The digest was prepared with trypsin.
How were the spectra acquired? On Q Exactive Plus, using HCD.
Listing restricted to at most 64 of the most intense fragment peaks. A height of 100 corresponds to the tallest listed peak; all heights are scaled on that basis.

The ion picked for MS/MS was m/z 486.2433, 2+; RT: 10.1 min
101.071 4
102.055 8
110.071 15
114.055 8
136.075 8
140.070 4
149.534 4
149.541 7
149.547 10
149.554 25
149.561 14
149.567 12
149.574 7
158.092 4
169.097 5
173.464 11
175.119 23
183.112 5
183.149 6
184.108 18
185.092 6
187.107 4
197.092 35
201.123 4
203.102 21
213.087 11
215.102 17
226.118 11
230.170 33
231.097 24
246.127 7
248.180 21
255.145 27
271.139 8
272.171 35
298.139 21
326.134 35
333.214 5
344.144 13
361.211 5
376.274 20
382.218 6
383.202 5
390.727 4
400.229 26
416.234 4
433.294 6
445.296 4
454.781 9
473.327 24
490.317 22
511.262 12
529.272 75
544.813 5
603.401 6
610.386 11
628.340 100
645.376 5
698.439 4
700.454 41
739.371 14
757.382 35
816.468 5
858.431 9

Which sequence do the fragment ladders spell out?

The precursor at m/z 486.2433, charge 2+, has a neutral mass of 970.472 Da.

The y ladder begins at 19.018 (water plus a proton) and is read from the C-terminus:
y1 175.119: +156.101 = R
y2 272.171: +97.052 = P
y3 400.229: +128.058 = Q
y4 529.272: +129.043 = E
y5 628.340: +99.068 = V
y6 757.382: +129.042 = E
y7 858.431: +101.049 = T
Delta (MH+ - last y): 113.05 = A with the terminal +42.01

The b series goes from the N-terminus, and its starting value is a proton (1.007):
b1 114.055: +113.048 = A with the terminal +42.01
b2 215.102: +101.047 = T
b3 344.144: +129.042 = E

(ac)-ATEVEQPR matches; calculated mass 970.472 Da.

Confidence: high, 99%
What each peak is:
* 628.340 = y5
* 529.272 = y4
* 272.171 = y2
* 326.134 = b3-H2O
* 757.382 = y6
* 197.092 = b2-H2O
* 255.145 = y2-NH3
* 400.229 = y3
* 231.097 = TE internal
* 175.119 = y1
* 203.102 = TE-CO internal
* 215.102 = b2
* 739.371 = y6-H2O
* 344.144 = b3
* 511.262 = y4-H2O
* 226.118 = QP internal
* 213.087 = TE-H2O internal
* 858.431 = y7
* 102.055 = imm. E
* 114.055 = b1
* 382.218 = y3-H2O
* 383.202 = y3-NH3
* 187.107 = a2
* 101.071 = imm. Q
* 158.092 = y1-NH3